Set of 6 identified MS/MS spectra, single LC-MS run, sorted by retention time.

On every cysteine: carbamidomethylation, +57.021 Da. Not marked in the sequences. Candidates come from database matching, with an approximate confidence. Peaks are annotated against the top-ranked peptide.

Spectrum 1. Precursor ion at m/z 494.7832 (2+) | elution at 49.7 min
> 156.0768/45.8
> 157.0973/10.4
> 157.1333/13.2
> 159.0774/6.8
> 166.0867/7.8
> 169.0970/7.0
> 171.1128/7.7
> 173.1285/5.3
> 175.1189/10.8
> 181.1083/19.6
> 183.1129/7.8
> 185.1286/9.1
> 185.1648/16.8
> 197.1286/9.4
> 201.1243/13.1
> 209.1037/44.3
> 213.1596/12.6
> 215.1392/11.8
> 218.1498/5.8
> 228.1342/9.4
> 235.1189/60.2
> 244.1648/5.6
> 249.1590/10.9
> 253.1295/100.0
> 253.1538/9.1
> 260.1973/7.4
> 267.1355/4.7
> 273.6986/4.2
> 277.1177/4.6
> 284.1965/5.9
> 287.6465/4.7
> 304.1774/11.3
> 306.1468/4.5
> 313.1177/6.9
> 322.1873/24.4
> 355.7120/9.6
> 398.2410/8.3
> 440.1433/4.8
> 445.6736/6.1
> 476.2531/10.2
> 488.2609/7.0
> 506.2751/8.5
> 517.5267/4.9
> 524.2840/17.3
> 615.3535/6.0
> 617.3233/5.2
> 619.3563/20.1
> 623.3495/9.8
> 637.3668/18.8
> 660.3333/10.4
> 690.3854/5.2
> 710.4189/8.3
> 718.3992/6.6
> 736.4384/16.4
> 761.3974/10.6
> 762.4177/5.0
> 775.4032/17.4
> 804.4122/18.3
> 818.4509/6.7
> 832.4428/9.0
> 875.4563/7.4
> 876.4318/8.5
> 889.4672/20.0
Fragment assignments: 156.0768 (y1 +H); 253.1295 (y2 +P); 209.1037 (b2 +HA); 322.1873 (b3 +I); 524.2840 (b5 +TT); 637.3668 (b6 +I); 736.4384 (b7 +V); 235.1189 (y2-H2O); 304.1774 (b3-H2O); 506.2751 (b5-H2O); 619.3563 (b6-H2O); 181.1083 (a2)
Leading candidate: HAITTIVPH (99%)
Modified residues: none
Formula: C45H73N13O12
Calculated monoisotopic mass: 987.5502 Da
Error: +1.7 ppm
Neutral mass: 987.552 Da
Peptide ends: one end was not made by the enzyme

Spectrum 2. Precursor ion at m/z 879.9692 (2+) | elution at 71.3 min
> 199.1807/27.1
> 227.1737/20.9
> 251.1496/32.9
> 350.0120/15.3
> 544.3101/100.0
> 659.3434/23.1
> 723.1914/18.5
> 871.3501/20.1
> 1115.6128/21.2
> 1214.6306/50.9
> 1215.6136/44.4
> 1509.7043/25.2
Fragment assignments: 544.3101 (y5); 659.3434 (y6 +D); 1115.6128 (y10); 227.1737 (b2 +IL); 1214.6306 (b11); 199.1807 (a2)
Leading candidate: ILESAESQLKDPSNVK picked at isotope +1 (90%)
Modified residues: none
Formula: C75H128N20O28
Calculated monoisotopic mass: 1756.9207 Da
Neutral mass: 1757.924 Da (M+1 peak)

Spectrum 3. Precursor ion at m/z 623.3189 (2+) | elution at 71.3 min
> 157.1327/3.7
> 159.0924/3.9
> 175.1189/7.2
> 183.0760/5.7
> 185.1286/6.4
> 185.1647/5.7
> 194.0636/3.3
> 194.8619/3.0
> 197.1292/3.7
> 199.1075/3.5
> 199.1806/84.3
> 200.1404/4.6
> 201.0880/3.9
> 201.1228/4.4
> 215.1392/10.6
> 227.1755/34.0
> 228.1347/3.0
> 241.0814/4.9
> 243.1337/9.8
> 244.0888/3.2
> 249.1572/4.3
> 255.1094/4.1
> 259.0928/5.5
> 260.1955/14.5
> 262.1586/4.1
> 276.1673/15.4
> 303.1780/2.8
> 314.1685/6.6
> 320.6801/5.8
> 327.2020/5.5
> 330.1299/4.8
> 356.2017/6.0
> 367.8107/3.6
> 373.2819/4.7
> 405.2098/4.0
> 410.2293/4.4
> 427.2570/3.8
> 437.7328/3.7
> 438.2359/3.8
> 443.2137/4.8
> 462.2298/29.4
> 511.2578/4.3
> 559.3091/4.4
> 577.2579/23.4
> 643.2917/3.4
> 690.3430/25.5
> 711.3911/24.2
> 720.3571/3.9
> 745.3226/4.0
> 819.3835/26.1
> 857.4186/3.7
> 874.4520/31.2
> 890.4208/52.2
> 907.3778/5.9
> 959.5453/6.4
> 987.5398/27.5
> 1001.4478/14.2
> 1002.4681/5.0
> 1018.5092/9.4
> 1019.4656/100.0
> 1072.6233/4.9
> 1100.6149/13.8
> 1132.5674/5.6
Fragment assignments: 175.1189 (y1 +R); 276.1673 (y2 +T); 405.2098 (y3 +E); 462.2298 (y4 +G); 577.2579 (y5 +D); 690.3430 (y6 +L); 819.3835 (y7 +E); 890.4208 (y8 +A); 1019.4656 (y9 +E); 227.1755 (b2 +LI); 427.2570 (b4 +EA); 1001.4478 (y9-H2O); 199.1806 (a2); 183.0760 (internal-EA-H2O); 201.0880 (internal-EA); 215.1392 (internal-IE-CO); 243.1337 (internal-IE); 330.1299 (internal-EAE); 443.2137 (internal-IEAE)
Leading candidate: LIEAELDGETR (99%)
Modified residues: none
Formula: C52H88N14O21
Calculated monoisotopic mass: 1244.6248 Da
Error: -1.3 ppm
Neutral mass: 1244.623 Da
Peptide ends: one end was not made by the enzyme

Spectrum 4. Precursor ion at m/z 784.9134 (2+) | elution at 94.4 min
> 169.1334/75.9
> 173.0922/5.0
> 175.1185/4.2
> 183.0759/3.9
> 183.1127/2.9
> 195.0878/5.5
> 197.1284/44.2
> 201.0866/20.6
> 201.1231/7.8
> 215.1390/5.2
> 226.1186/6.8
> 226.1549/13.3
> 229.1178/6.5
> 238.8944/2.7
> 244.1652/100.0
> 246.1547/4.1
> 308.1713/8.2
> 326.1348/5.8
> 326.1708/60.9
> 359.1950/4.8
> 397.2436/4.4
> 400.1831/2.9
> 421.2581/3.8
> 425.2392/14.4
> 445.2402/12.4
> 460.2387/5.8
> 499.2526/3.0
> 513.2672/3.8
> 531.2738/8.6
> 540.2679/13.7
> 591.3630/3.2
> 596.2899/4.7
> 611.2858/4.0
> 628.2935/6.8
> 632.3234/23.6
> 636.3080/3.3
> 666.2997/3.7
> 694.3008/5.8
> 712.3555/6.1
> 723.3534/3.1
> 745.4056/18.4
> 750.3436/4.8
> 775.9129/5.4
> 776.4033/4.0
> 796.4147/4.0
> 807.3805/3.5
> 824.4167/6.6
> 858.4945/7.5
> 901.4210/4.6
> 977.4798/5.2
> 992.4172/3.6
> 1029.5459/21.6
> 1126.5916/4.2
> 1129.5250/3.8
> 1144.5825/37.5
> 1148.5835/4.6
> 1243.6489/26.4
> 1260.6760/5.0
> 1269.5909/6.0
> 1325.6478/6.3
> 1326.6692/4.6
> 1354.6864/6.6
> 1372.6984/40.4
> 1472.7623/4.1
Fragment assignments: 244.1652 (y2 +PK); 359.1950 (y3 +D); 460.2387 (y4 +T); 531.2738 (y5 +A); 632.3234 (y6 +T); 745.4056 (y7 +I); 858.4945 (y8 +L); 1029.5459 (y10 +GN); 1144.5825 (y11 +D); 1243.6489 (y12 +V); 1372.6984 (y13 +E); 197.1284 (b2 +PV); 326.1708 (b3 +E); 425.2392 (b4 +V); 540.2679 (b5 +D); 824.4167 (b8 +GNL); 1325.6478 (b13); 226.1549 (y2-H2O); 513.2672 (y5-H2O); 1126.5916 (y11-H2O); 1354.6864 (y13-H2O); 694.3008 (b7-NH3); 807.3805 (b8-NH3); 169.1334 (a2); 397.2436 (a4); 796.4147 (a8); 775.9129 (parent-H2O(2+)); 776.4033 (parent-NH3(2+)); 173.0922 (internal-TA); 201.1231 (internal-VE-CO); 215.1390 (internal-IT); 229.1178 (internal-VE); 400.1831 (internal-DGNL)
Leading candidate: PVEVDGNLITATDPK (99%)
Modified residues: none
Formula: C68H113N17O25
Calculated monoisotopic mass: 1567.8094 Da
Error: +1.8 ppm
Neutral mass: 1567.812 Da

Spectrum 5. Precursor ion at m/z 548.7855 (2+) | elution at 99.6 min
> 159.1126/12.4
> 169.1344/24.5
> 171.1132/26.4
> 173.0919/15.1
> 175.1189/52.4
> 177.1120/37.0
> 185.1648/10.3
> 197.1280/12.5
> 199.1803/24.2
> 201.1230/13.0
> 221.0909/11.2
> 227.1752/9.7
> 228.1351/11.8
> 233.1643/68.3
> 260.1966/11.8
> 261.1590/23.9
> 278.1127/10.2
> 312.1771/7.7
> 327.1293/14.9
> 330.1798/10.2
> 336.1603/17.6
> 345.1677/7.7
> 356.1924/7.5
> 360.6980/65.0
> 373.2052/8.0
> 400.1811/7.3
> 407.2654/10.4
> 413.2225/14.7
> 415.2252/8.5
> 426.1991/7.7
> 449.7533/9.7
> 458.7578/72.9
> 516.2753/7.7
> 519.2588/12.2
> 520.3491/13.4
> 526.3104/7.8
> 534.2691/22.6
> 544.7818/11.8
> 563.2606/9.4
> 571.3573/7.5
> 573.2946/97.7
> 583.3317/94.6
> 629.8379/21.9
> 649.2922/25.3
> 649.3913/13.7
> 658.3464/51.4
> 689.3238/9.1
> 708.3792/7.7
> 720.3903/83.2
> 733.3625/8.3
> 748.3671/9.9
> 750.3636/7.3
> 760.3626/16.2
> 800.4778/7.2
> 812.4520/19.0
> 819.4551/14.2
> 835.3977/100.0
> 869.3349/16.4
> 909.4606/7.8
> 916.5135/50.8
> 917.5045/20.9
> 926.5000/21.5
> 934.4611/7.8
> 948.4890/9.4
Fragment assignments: 175.1189 (y1 +R); 534.2691 (y4 +MVE); 649.2922 (y5 +D); 748.3671 (y6 +V); 835.3977 (y7 +S); 948.4890 (y8 +L); 261.1590 (b2 +FL); 330.1798 (b3-H2O); 233.1643 (a2)
Leading candidate: FLSVDMVER picked at isotope +1 (90%)
Modified residues: none
Formula: C48H78N12O15S
Calculated monoisotopic mass: 1094.5430 Da
Neutral mass: 1095.556 Da (M+1 peak)

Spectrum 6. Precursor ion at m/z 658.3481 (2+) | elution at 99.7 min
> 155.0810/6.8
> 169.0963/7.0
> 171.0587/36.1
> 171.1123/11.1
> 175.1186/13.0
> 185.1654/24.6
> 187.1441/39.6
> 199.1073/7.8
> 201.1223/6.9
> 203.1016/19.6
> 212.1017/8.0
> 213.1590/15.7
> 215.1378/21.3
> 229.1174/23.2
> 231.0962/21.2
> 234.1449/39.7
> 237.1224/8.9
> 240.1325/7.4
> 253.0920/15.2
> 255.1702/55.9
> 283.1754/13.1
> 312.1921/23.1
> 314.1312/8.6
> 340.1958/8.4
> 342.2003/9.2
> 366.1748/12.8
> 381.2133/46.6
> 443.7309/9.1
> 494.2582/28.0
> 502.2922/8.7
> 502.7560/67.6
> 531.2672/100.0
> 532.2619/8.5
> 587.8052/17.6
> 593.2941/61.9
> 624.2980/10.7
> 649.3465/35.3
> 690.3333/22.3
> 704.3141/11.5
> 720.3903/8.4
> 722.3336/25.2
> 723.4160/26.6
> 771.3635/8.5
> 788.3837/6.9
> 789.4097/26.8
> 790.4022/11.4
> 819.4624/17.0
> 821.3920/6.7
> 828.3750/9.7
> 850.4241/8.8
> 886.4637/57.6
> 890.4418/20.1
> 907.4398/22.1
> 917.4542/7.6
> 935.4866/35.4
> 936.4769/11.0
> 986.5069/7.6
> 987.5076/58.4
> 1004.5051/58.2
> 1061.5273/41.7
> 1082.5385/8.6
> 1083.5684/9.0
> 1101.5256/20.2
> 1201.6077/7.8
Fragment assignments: 234.1449 (y2 +SK); 381.2133 (y3 +F); 593.2941 (y5 +PD); 722.3336 (y6 +E); 850.4241 (y7 +K); 1004.5051 (y9 +PG); 502.7560 (y9(2+)); 1061.5273 (y10 +G); 531.2672 (y10(2+)); 587.8052 (y11(2+) +L); 255.1702 (b2 +(fo)-IL); 312.1921 (b3 +G); 935.4866 (b9); 649.3465 (parent-H2O(2+)); 155.0810 (internal-GP); 171.1123 (internal-LG); 212.1017 (internal-GPG); 283.1754 (internal-PGK); 340.1958 (internal-GPGK); 624.2980 (internal-PGKEPD)
Leading candidate: (fo)-ILGPGKEPDFSK (85%)
Modified residues: formylation on the N-terminus
Formula: C60H94N14O19
Calculated monoisotopic mass: 1314.6820 Da
Error: -0.2 ppm
Neutral mass: 1314.682 Da

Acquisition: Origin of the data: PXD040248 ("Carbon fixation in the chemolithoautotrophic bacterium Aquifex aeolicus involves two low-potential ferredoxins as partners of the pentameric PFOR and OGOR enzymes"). The sample was sourced from Aquifex aeolicus. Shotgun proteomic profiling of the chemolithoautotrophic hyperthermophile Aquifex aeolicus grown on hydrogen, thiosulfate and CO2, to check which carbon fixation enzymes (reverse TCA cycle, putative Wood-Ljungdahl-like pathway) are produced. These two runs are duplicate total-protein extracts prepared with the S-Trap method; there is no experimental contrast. Cells lysed, total soluble and membrane proteins solubilised in 5% SDS, trypsin digested on S-Trap micro columns; nano-LC C18 (EASY-spray) on Q Exactive Plus, top-10 data-dependent acquisition, Proteome Discoverer/Sequest search. Recorded for this sample: strain: VF5; material: cells; medium: SME mineral medium with thiosulfate under H2/CO2; time: late exponential phase; extract: total protein extract (5% SDS), S-Trap digestion. Digestion protease: trypsin. Dissociation method: HCD.